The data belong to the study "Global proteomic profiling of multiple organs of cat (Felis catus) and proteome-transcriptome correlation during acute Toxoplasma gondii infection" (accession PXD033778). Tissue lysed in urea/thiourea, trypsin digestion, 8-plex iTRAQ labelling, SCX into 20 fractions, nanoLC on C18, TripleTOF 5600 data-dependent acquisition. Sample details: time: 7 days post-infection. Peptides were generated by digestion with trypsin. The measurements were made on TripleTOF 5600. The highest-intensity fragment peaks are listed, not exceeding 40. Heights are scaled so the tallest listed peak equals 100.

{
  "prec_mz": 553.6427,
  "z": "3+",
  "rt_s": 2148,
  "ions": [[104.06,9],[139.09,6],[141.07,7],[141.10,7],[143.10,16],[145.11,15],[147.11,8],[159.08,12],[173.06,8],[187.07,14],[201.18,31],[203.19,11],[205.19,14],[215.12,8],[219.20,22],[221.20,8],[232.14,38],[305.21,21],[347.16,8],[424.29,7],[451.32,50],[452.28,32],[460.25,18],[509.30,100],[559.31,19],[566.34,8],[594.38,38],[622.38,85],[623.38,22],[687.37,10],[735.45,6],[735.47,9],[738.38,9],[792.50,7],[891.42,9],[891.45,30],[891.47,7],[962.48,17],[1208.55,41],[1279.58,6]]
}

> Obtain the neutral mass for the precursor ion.
Computed: 1657.906 Da. Method: (m/z − 1.00728) × 3.

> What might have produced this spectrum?
(itraq8)-FGLLGEDGDK(itraq8)
Confidence in the match: confident, 99%
Next best: none

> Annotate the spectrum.
  451.32 y1 +K(itraq8)
  566.34 y2 +D
  623.38 y3 +G
  738.38 y4 +D
  452.28 b1 +(itraq8)-F
  509.30 b2 +G
  622.38 b3 +L
  735.47 b4 +L
  792.50 b5 +G
  424.29 a1
  594.38 a3
  305.21 tag ion

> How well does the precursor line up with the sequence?
The deviation from the calculated m/z of 553.6452 is -4.4 ppm.